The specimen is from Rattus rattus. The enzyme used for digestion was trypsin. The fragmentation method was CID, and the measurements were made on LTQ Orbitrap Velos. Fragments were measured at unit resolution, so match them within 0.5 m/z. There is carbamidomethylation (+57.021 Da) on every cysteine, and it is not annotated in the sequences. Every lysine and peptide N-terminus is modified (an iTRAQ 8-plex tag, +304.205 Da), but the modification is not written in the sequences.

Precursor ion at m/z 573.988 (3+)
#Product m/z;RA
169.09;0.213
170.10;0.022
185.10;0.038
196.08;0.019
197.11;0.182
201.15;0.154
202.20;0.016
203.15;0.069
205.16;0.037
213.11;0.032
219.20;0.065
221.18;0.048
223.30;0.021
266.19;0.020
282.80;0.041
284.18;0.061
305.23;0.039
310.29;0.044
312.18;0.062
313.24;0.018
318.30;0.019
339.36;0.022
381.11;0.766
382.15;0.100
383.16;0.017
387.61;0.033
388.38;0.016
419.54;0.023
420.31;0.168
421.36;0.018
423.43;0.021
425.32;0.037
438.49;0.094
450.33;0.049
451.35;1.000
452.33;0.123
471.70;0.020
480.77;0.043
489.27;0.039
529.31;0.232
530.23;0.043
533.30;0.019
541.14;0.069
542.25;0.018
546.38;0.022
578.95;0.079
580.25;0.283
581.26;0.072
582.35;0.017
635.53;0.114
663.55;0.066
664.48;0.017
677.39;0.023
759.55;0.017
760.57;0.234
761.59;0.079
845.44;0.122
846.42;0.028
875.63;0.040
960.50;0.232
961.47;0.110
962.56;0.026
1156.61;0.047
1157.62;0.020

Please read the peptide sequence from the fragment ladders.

The precursor sits at m/z 573.988 with charge 3+, so the neutral mass is 1718.942 Da.

Stepping through the y ions from the C-terminus, beginning from water plus a proton (19.018):
y1 451.35: +432.33 = K(+304.21)
y3 663.55: +212.20 = possibly D + P, or L/I + V (order not shown)
y4 760.57: +97.02 = P
y5 875.63: +115.06 = D
Subtract the last y ion from the whole peptide (MH+): 844.32 = a stretch of undetermined residues

b series, read from the N-terminus, starting from a proton (1.007):
b1 420.31: +419.30 = D with the terminal +304.21
b2 580.25: +159.94 = C(+57.02)
b3 677.39: +97.14 = P
b5 845.44: +168.05 = possibly A + P (order not shown)
b6 960.50: +115.06 = D
b8 1156.61: +196.11 = possibly P + V (order not shown)
Interval from the last b ion to the full peptide (MH+ less H2O): 545.33 = possibly K(+304.21) + L/I (order not shown)

The complement of y 663.55 lies 99.20 from b 1156.61: V
The complement of y 451.35 lies 113.00 from b 1156.61: L/I

So far the sequence reads DCP[gap 168.05]DPVLK, with masses in place of the unread parts. I and L are not distinguished.

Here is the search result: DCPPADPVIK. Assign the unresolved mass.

The gap of 168.05 is PA, calculated 168.090.
Its calculated mass is 1718.949 Da, and the precursor gives 1718.942.

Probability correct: 0.99
Peak annotations: 282.80 (y2²⁺), 381.11 (y4²⁺), 420.31 (b1), 421.36 (b1 isotope), 423.43 (b5²⁺), 438.49 (y5²⁺), 451.35 (y1), 452.33 (y1 isotope), 480.77 (b6²⁺), 529.31 (b7²⁺), 546.38 (y2-H2O), 578.95 (b8²⁺), 580.25 (b2), 581.26 (b2 isotope), 635.53 (b9²⁺), 663.55 (y3), 664.48 (y3 isotope), 677.39 (b3), 760.57 (y4), 761.59 (y4 isotope), 845.44 (b5), 846.42 (b5 isotope), 875.63 (y5), 960.50 (b6), 961.47 (b6 isotope), 1156.61 (b8), 1157.62 (b8 isotope)